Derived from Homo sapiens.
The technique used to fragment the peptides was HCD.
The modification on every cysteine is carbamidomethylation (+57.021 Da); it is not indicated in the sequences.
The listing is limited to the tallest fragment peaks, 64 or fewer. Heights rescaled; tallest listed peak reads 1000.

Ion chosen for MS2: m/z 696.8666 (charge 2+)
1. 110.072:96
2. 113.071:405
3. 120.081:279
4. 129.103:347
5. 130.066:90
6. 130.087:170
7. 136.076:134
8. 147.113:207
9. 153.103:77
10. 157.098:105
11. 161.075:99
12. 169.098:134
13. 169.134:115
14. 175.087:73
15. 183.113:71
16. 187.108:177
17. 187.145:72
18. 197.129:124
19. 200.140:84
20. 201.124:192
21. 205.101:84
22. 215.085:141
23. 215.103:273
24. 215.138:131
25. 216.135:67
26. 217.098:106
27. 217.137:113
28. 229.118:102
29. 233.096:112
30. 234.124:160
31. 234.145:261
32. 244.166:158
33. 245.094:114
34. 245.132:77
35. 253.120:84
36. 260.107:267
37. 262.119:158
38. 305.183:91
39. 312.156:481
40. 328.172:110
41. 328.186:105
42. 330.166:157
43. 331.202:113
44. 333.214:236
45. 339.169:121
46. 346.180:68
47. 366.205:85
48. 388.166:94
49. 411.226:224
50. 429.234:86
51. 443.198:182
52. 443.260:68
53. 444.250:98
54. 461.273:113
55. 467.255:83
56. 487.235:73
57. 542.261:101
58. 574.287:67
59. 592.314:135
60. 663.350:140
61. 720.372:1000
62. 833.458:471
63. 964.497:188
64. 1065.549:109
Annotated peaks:
147.11	y1
234.15	y2
333.21	y3
461.27	y4
592.31	y5
663.35	y6
720.37	y7
833.46	y8
964.50	y9
1065.55	y10
215.10	b2
328.19	b3
429.23	b4
129.10	y1-H2O
130.09	y1-NH3
216.14	y2-H2O
443.26	y4-H2O
444.25	y4-NH3
411.23	b4-H2O
542.26	b5-H2O
187.11	a2
187.15	LT-CO internal
197.13	LT-H2O internal
201.12	DL-CO internal
205.10	TM-CO internal
215.09	TM-H2O internal
215.14	LT internal
217.14	ML-CO internal
229.12	DL internal
233.10	TM internal
245.13	ML internal
260.11	MQ internal
312.16	DLT-H2O internal
328.17	LTM-H2O internal
330.17	DLT internal
346.18	LTM internal
388.17	GAMQ internal
Peptide call: VDLTMLGAMQVSK - firm
Modifications: none
Calculated monoisotopic mass: 1391.7153 Da
Error: +2.4 ppm